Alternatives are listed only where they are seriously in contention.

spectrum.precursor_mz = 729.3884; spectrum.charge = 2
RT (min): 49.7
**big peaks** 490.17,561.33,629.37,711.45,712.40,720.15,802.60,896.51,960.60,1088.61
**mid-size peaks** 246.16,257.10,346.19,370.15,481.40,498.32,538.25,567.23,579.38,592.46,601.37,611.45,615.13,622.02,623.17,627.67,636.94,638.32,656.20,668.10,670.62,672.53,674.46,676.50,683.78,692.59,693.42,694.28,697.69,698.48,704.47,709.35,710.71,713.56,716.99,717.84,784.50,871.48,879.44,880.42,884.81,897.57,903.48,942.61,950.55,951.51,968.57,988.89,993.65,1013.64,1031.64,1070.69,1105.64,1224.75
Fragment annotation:
  257.10 b3+
  370.15 b4+
  490.17 y6+
  498.32 b6+
  561.33 y7+
  601.37 y15++
  636.94 y16++
  638.32 b8-H2O+
  672.53 y17++
  674.46 y8+
  709.35 b9-H2O+
  720.15 precursor-H2O++
  784.50 b10+ or y10-H2O+
  802.60 y10+
  879.44 b11-H2O+
  880.42 b11-H2O+ iso1
  903.48 y11+
  950.55 b12-H2O+
  951.51 b12-H2O+ iso1
  960.60 y12+
  968.57 b12+
  1013.64 y13-H2O+
  1031.64 y13+
  1088.61 y14+
  1224.75 b16+
ID: [+57.0215]-GAAIGAGTAGLAGGAASK - 75%; anything else - 25%

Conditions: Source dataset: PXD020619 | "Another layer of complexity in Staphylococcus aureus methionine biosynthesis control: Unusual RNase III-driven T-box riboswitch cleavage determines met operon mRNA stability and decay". Sample source (organism): Staphylococcus aureus subsp. aureus str. Newman. The protein sample was treated with trypsin for digestion. Fragmentation method: CID. Low-resolution MS/MS; allow 0.5 m/z on fragment masses.